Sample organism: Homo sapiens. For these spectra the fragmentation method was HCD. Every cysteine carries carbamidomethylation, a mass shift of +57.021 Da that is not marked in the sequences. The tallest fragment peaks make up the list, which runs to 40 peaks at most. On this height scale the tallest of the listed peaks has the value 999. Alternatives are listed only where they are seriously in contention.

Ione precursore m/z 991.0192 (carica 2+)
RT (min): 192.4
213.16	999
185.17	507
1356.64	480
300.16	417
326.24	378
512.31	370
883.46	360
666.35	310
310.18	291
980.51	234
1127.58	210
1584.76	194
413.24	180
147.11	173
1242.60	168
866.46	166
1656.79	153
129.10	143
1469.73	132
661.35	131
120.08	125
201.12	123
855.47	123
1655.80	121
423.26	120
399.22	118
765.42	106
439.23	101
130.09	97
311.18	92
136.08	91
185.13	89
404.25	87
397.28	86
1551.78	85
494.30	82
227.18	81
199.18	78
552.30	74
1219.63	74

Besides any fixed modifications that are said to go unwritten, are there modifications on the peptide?
None to report.

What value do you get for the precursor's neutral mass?
Mass (neutral) 1980.024 Da, computed as (m/z − 1.00728) × 2.

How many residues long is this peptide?
17 residues.

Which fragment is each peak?
147.11 y1; 310.18 y2; 423.26 y3; 552.30 y4; 666.35 y5; 765.42 y6; 866.46 y7; 980.51 y8; 1127.58 y9; 1242.60 y10; 1356.64 y11; 1469.73 y12; 1584.76 y13; 1655.80 y14; 213.16 b2; 326.24 b3; 397.28 b4; 512.31 b5; 129.10 y1-H2O; 130.09 y1-NH3; 494.30 b5-H2O; 185.17 a2; 185.13 int LA; 199.18 int LL-CO; 201.12 int TV; 227.18 int LL; 300.16 int LAD; 413.24 int LLAD; 120.08 imm F; 136.08 imm Y

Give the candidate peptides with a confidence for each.
VLLADINDFNTVNEIYK [confident, 99%]